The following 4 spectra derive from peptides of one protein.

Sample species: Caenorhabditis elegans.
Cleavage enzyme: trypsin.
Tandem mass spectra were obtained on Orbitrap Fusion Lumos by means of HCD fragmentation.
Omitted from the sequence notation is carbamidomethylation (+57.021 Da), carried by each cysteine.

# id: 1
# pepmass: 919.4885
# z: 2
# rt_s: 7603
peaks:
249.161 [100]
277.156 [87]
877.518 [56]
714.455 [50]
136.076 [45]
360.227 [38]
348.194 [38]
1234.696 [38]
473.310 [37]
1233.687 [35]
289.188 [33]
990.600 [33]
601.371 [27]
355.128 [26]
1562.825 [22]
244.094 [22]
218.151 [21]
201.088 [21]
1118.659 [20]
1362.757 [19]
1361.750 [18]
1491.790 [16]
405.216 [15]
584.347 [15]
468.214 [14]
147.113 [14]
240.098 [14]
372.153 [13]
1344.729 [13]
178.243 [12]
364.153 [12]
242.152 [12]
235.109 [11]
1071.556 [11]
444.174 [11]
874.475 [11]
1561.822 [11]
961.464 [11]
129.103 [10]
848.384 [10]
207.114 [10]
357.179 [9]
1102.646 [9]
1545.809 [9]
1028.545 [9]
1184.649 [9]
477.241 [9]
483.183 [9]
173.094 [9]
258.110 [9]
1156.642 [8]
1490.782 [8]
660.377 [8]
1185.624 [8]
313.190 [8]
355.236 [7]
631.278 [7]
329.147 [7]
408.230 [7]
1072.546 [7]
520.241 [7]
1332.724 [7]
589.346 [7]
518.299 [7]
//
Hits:
1. LYAEQDQLYLQLAAAK, probability 99%
Annotated peaks:
147.113: y1
218.151: y2
289.188: y3
360.227: y4
473.310: y5
601.371: y6
714.455: y7
877.518: y8
990.600: y9
1118.659: y10
1233.687: y11
1361.750: y12
1490.782: y13
1561.822: y14
277.156: b2
348.194: b3
477.241: b4
848.384: b7
961.464: b8
129.103: y1-H2O
584.347: y6-NH3
1344.729: y12-NH3
249.161: a2
173.094: int. AE-CO
201.088: int. AE
207.114: int. YA-CO
235.109: int. YA
240.098: int. EQ-H2O
242.152: int. QL
244.094: int. QD
258.110: int. EQ
313.190: int. QLA
329.147: int. AEQ
355.236: int. LQL
357.179: int. DQL
364.153: int. YAE
372.153: int. QDQ
405.216: int. QLY
444.174: int. AEQD
518.299: int. QLYL
520.241: int. DQLY
136.076: imm. Y
1234.696: y11 13C
1362.757: y12 13C

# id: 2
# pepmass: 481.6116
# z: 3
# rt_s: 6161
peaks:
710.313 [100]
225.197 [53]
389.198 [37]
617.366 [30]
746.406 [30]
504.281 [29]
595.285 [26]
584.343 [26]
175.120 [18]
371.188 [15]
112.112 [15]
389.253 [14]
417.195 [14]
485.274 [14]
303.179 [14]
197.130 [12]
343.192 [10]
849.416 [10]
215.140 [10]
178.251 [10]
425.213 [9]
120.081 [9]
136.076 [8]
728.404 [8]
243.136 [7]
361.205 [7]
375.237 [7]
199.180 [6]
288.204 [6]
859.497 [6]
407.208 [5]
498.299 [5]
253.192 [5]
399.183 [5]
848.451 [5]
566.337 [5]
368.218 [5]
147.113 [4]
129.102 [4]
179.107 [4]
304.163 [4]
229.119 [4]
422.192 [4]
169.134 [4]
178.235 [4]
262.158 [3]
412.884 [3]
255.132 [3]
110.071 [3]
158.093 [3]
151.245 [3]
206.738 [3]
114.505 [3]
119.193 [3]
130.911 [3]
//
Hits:
1. NKELVIELDTLR, probability 99%
Annotated peaks:
175.120: y1
288.204: y2
389.253: y3
504.281: y4
617.366: y5
746.406: y6
859.497: y7
485.274: b4
584.343: b5
158.093: y1-NH3
728.404: y6-H2O
566.337: b5-H2O

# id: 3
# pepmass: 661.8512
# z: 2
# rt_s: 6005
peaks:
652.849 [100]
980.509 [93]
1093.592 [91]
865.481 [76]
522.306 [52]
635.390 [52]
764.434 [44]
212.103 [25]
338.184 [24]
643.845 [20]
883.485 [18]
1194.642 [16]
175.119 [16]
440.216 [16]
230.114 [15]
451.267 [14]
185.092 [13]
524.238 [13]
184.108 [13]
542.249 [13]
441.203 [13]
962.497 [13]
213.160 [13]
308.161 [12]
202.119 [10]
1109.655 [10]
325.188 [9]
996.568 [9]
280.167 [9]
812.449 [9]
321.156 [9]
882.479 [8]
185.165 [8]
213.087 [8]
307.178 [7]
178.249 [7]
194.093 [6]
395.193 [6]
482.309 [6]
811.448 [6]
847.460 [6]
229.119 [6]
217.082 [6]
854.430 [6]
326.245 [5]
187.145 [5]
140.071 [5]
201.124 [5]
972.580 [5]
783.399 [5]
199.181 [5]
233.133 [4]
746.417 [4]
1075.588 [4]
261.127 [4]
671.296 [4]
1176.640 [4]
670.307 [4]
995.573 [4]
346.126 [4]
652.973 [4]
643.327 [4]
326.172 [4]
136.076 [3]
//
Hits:
1. QTLDTEIAIYR, probability 99%
Annotated peaks:
175.119: y1
338.184: y2
451.267: y3
522.306: y4
635.390: y5
764.434: y6
865.481: y7
980.509: y8
1093.592: y9
1194.642: y10
230.114: b2
321.156: y2-NH3
746.417: y6-H2O
962.497: y8-H2O
1075.588: y9-H2O
1176.640: y10-H2O
212.103: b2-H2O
213.087: b2-NH3
325.188: b3-H2O
326.172: b3-NH3
440.216: b4-H2O
441.203: b4-NH3
542.249: b5-NH3
670.307: b6-H2O
671.296: b6-NH3
783.399: b7-H2O
854.430: b8-H2O
202.119: a2
652.849: p-H2O^2+
201.124: int. LD-CO
217.082: int. DT
229.119: int. LD
346.126: int. DTE
136.076: imm. Y
Likely also present: LVIIANNTPPLR (2+), giving b2 213.160, b3 326.245, y4 482.309, y7 811.448, y8 882.479, y9 995.573

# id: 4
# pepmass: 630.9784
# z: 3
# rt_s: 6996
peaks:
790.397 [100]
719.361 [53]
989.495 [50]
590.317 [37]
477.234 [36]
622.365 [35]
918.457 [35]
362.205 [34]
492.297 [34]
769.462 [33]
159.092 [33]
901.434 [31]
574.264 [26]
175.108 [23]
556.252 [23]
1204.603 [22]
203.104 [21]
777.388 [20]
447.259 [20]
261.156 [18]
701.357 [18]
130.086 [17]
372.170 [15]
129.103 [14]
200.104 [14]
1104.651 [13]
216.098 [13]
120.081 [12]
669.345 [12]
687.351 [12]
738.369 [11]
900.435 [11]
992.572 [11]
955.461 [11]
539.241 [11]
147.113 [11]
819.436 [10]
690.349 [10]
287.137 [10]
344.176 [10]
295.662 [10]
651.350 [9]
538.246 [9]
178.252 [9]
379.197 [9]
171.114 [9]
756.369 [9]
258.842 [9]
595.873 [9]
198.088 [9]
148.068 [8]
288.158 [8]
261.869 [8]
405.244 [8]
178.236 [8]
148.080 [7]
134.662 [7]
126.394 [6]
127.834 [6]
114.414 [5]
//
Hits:
1. TTWGGAISQAQAELDTNK, probability 99%
Annotated peaks:
147.113: y1
261.156: y2
362.205: y3
477.234: y4
590.317: y5
295.662: y5^2+
719.361: y6
790.397: y7
918.457: y8
989.495: y9
203.104: b2
574.264: b6
687.351: b7
129.103: y1-H2O
130.086: y1-NH3
701.357: y6-H2O
901.434: y8-NH3
556.252: b6-H2O
669.345: b7-H2O
756.369: b8-H2O
955.461: b10-H2O
175.108: a2
198.088: int. SQ-H2O
200.104: int. QA
216.098: int. SQ
287.137: int. SQA
372.170: int. WGGA
159.092: imm. W

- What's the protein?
  Intermediate filament protein ifb-2 (ifb-2, Q19286).

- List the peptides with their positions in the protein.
  NKELVIELDTLR (64-75), TTWGGAISQAQAELDTNK (140-157), LYAEQDQLYLQLAAAK (170-185), QTLDTEIAIYR (368-378).

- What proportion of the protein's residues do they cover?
  Residue count: 57 covered of 543 total (10%).